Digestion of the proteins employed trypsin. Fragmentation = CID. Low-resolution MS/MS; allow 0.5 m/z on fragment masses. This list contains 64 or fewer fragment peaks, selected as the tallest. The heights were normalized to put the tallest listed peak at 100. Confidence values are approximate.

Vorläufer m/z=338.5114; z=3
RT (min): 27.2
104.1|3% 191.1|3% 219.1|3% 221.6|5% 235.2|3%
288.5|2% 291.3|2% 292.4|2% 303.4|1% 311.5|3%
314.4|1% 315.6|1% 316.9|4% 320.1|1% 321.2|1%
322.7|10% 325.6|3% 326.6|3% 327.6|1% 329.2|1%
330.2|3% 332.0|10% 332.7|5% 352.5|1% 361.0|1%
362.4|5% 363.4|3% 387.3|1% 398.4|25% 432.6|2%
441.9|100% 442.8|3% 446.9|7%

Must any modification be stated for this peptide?
None.

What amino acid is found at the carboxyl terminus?
The residue is arginine (R).

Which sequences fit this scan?
MSAAEHVLR
Probability: 99%

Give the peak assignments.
{"y7^2": 398.4, "y8^2": 441.9, "b2": 219.1, "a2": 191.1}